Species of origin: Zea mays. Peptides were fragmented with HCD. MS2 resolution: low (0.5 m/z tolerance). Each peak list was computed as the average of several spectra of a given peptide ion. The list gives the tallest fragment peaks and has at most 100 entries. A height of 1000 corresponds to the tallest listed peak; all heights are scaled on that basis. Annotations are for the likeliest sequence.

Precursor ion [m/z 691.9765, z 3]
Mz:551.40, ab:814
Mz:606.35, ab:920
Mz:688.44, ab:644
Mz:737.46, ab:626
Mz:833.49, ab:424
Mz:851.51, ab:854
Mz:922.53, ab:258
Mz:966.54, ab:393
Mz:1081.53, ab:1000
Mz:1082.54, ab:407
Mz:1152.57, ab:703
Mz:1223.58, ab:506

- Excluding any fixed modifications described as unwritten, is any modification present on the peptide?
  No.

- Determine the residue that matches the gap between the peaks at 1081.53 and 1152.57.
  The gap comes to 71.04. The residue that fits is alanine (A), residue mass 71.04.

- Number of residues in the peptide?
  17 residues.

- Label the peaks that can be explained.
  551.40 y4, 606.35 b5-H2O, 688.44 y5, 737.46 b6, 833.49 b7-H2O or y6-H2O, 851.51 y6 or b7, 922.53 b8, 966.54 y7, 1081.53 y8, 1082.54 y8 M+1, 1152.57 y9, 1223.58 y10 or b11

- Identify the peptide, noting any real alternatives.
  EHEDLLNAADDYHFQEK
Chance of being right: 0.99

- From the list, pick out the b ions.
  b6 and b8.